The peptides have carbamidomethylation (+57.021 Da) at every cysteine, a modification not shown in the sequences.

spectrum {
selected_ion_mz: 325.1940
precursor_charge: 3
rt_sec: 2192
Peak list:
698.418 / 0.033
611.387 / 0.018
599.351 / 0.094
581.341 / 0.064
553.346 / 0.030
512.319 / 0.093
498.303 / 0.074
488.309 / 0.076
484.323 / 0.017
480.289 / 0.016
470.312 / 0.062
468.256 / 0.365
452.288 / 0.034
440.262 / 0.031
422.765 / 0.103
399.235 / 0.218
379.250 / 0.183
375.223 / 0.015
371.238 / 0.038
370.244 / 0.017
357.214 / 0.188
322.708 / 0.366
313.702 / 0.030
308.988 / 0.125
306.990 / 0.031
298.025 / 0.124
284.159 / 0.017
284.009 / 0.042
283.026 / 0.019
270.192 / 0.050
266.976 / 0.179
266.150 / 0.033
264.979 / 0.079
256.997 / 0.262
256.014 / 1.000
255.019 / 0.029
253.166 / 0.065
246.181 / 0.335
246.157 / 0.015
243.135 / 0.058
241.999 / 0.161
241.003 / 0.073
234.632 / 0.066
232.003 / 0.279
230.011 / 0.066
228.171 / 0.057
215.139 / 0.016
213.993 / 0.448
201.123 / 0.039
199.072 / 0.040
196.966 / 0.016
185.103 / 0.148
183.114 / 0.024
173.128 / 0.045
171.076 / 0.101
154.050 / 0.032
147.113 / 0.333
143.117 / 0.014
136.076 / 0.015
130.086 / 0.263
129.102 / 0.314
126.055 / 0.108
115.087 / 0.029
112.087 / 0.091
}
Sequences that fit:
  ESLRLEVK [high, 99%]
Calculated monoisotopic mass: 972.5604 Da
Precursor mass error: -0.2 ppm
Intensity explained: 47%
Bond coverage: 7 of 7
Order not shown by the fragments: none
Peak annotations: 112.087 = Imm-R-NH3, 129.102 = y1-H2O, 130.086 = y1-NH3, 147.113 = y1, 199.072 = b2-H2O, 228.171 = y2-H2O, 234.632 = b4-H2O^2+, 246.181 = y2, 313.702 = y5-H2O^2+, 322.708 = y5^2+, 357.214 = y3-H2O, 370.244 = y6-H2O^2+, 375.223 = y3, 379.250 = y6^2+, 399.235 = int(RLE), 422.765 = y7^2+, 468.256 = b4-H2O, 470.312 = int(SLRL), 488.309 = y4, 498.303 = int(RLEV), 512.319 = int(LRLE), 581.341 = b5-H2O, 599.351 = b5

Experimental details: Organism of origin: Homo sapiens. Digestion: trypsin. Fragmentation mode: HCD.